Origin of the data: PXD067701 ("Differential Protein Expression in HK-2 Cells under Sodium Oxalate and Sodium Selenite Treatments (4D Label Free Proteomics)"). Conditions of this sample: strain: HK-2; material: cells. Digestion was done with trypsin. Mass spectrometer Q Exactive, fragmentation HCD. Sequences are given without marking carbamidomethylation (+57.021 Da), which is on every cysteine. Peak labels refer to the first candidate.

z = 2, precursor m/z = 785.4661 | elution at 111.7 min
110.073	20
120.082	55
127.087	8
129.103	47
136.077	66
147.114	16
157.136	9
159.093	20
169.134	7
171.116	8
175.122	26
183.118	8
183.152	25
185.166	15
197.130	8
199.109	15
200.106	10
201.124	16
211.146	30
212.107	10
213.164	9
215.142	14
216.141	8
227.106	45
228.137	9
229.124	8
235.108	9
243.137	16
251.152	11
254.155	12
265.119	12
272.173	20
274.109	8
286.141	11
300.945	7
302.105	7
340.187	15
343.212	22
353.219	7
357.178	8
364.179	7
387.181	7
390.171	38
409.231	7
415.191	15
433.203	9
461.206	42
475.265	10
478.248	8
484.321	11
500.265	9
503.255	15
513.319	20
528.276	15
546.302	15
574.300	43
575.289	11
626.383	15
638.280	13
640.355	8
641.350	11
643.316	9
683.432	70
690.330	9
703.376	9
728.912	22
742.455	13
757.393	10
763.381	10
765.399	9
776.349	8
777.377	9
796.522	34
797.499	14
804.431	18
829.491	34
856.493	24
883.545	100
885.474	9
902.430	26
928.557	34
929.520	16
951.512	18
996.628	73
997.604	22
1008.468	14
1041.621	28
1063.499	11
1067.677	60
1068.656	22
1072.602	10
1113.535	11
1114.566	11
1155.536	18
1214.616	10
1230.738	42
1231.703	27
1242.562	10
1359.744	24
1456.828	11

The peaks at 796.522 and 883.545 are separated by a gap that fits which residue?
gap=87.023; residue=serine (S); residue mass=87.032

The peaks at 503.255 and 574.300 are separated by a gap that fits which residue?
A residue mass of 71.037, that of alanine (A), matches the observed gap of 71.045.

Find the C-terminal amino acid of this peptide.
R, arginine.

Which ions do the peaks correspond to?
175.122 -> y(1); 272.173 -> y(2); 343.212 -> y(3); 513.319 -> y(5); 683.432 -> y(7); 796.522 -> y(8); 883.545 -> y(9); 996.628 -> y(10); 1067.677 -> y(11); 1230.738 -> y(12); 1359.744 -> y(13); 1456.828 -> y(14); 728.912 -> y(14)^2+; 211.146 -> b(2); 340.187 -> b(3); 503.255 -> b(4); 574.300 -> b(5); 183.152 -> a(2); 390.171 -> PEY internal; 461.206 -> PEYA internal; 136.077 -> immonium Y

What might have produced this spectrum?
IPEYALSLGLAVAPR, very high

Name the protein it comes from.
Probable ATP-dependent RNA helicase DDX10 (DDX10, Q13206), residues 495 to 509.